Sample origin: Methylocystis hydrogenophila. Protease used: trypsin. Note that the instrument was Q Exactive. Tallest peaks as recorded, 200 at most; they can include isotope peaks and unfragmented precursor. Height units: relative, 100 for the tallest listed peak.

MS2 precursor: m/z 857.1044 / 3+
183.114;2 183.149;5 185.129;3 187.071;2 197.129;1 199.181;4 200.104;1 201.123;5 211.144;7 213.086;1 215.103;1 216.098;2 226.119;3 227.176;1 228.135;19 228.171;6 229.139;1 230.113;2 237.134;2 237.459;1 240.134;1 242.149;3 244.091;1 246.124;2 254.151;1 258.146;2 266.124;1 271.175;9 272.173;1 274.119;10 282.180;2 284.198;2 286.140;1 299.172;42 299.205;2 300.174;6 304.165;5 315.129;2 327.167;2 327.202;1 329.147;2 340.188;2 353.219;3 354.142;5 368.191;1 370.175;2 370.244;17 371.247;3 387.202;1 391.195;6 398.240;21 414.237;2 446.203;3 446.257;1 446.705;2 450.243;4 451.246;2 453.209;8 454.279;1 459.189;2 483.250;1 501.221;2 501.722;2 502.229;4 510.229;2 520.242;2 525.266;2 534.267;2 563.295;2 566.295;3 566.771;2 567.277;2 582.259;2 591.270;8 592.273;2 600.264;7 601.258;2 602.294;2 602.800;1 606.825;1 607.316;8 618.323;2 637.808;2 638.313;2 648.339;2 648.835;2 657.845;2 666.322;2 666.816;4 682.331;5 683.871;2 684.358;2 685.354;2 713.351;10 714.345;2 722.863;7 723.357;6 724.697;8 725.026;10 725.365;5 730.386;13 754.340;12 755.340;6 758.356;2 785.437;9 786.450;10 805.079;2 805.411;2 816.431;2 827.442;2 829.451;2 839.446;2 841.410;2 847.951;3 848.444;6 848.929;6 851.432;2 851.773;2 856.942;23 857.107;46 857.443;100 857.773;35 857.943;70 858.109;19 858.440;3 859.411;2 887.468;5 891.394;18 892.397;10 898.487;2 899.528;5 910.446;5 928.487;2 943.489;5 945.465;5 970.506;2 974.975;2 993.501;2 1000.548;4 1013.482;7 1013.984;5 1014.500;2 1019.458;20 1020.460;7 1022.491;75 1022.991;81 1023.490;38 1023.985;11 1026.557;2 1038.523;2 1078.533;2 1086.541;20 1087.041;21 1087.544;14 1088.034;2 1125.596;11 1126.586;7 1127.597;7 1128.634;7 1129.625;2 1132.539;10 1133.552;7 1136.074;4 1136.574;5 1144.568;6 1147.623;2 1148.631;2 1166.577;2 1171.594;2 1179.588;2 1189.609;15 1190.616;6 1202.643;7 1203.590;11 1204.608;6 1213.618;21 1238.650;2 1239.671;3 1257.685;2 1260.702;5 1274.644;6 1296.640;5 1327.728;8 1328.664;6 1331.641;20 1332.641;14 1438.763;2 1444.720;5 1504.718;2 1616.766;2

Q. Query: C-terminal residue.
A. R (arginine).

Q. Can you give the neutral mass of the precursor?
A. (m/z − 1.00728) × 3 = 2568.291 Da.

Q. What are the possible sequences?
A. GVAAVKPGATTGDIGAAIQHYAESER
Match confidence: 99%

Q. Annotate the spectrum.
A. 185.129 [internal AI]; 200.104 [internal GAA]; 226.119 [internal PGA]; 228.135 [b3]; 228.171 [internal VK]; 229.139 [b3 isotope]; 230.113 [internal GAT]; 242.149 [internal IQ]; 266.124 [internal QH]; 271.175 [a4]; 286.140 [internal GDI]; 299.172 [b4]; 300.174 [b4 isotope]; 304.165 [y2]; 327.167 [internal PGAT]; 370.244 [a5]; 371.247 [a5 isotope]; 391.195 [y3]; 398.240 [b5]; 446.203 [y7²⁺]; 446.705 [y7²⁺ isotope]; 450.243 [internal AIQH]; 451.246 [internal AIQH isotope]; 501.221 [y8-H2O²⁺]; 501.722 [y8-NH3²⁺]; 502.229 [y4-H2O]; 510.229 [y8²⁺]; 520.242 [y4]; 563.295 [b13²⁺]; 566.771 [y9²⁺]; 567.277 [y9²⁺ isotope]; 591.270 [y5]; 592.273 [y5 isotope]; 602.294 [y10²⁺]; 602.800 [y10²⁺ isotope]; 637.808 [y11²⁺]; 638.313 [y11²⁺ isotope]; 666.322 [y12²⁺]; 683.871 [b16²⁺]; 714.345 [y13-NH3²⁺]; 722.863 [y13²⁺]; 754.340 [y6]; 755.340 [y6 isotope]; 805.079 [y24³⁺]; 805.411 [y24³⁺ isotope]; 851.432 [precursor-NH3³⁺]; 851.773 [precursor-NH3³⁺ isotope]; 857.107 [precursor³⁺]; 857.443 [precursor³⁺ isotope]; 857.773 [precursor³⁺ 2nd isotope]; 858.109 [precursor³⁺ 3rd isotope]; 859.411 [y16²⁺]; 891.394 [y7]; 892.397 [y7 isotope]; 945.465 [y18²⁺]; 1013.482 [y20-H2O²⁺]; 1013.984 [y20-H2O²⁺ isotope]; 1019.458 [y8]; 1020.460 [y8 isotope]; 1022.491 [y20²⁺]; 1022.991 [y20²⁺ isotope]; 1023.490 [y20²⁺ 2nd isotope]; 1023.985 [y20²⁺ 3rd isotope]; 1086.541 [y21²⁺]; 1087.041 [y21²⁺ isotope]; 1087.544 [y21²⁺ 2nd isotope]; 1125.596 [b13]; 1132.539 [y9]; 1133.552 [y9 isotope]; 1136.074 [y22²⁺]; 1136.574 [y22²⁺ isotope]; 1171.594 [y23²⁺]; 1203.590 [y10]; 1331.641 [y12]; 1332.641 [y12 isotope]; 1444.720 [y13]; 1616.766 [y15]